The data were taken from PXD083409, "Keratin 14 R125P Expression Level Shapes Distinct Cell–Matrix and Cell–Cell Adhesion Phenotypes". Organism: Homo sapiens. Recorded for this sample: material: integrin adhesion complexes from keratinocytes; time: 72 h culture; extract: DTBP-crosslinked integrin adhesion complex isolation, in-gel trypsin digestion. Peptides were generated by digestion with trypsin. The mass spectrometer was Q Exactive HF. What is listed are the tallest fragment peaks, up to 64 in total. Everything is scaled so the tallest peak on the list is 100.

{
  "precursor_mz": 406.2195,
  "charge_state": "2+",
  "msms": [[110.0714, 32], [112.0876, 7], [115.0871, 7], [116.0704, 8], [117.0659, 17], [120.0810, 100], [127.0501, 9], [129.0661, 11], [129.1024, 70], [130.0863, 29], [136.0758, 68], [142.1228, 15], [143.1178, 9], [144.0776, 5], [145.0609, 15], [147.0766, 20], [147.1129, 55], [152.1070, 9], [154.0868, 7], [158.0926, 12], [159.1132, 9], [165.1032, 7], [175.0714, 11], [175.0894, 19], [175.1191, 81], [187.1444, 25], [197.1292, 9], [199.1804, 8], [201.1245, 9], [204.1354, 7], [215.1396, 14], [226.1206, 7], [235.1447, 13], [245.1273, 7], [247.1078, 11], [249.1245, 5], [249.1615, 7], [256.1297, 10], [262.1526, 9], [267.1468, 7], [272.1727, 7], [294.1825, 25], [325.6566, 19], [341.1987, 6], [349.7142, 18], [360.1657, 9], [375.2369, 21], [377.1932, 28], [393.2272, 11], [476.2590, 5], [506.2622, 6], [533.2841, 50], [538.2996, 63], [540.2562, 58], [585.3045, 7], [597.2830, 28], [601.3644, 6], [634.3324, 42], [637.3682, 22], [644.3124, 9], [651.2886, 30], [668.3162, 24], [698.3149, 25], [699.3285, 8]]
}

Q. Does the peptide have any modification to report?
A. None to report.

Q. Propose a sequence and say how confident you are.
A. SSVYLSR [secure]

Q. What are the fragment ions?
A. 175.1191 = y1, 262.1526 = y2, 375.2369 = y3, 538.2996 = y4, 637.3682 = y5, 175.0714 = b2, 158.0926 = y1-17, 245.1273 = y2-17, 256.1297 = b3-18, 147.0766 = a2, 112.0876 = R-17 immonium, 136.0758 = Y immonium

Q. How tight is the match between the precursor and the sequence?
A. The calculated m/z is 406.2191, so the error is +1.1 ppm.